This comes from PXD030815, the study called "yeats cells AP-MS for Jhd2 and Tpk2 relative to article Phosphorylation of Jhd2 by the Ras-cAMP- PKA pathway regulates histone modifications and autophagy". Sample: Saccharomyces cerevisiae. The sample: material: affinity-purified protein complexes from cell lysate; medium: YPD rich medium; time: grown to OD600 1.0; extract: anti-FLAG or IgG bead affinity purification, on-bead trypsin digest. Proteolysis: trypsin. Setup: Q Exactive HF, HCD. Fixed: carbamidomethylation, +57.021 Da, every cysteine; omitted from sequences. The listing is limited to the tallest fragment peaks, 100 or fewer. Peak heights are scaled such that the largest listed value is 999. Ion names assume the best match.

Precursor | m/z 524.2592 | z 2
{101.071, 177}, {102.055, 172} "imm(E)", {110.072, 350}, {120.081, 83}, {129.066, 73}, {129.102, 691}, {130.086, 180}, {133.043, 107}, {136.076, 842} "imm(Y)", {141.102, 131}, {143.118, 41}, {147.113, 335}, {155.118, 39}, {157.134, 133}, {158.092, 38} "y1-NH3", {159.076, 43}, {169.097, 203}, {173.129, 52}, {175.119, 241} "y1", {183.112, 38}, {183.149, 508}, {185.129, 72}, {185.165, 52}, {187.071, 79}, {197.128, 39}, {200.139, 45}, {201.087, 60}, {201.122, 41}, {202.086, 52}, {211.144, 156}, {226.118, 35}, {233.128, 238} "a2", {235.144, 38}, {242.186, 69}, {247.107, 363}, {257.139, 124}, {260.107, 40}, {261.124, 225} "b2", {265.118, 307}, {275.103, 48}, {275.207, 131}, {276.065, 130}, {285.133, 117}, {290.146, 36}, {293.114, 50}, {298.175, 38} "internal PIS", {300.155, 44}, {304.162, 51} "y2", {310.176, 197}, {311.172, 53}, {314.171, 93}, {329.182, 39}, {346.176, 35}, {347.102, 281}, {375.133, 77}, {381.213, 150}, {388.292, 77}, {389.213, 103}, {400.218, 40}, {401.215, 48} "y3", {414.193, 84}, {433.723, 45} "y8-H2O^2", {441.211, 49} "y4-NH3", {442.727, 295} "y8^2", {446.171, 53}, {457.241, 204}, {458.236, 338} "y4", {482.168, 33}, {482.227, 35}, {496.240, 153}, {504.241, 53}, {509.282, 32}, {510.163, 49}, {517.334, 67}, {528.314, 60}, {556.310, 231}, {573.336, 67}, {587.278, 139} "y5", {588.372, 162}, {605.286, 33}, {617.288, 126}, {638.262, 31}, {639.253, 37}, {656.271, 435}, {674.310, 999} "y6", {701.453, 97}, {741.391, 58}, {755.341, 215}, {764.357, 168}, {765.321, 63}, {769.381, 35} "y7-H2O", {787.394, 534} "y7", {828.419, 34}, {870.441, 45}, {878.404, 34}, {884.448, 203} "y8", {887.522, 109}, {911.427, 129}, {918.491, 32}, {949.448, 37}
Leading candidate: YPISEGPER (confident, 99%)
Mods: none
Elemental formula: C46H70N12O16
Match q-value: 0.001
Protein: V-type proton ATPase catalytic subunit A (VMA1, P17255)
Residues: 413-421
Organism: Saccharomyces cerevisiae
Precursor neutral mass: 1046.504 Da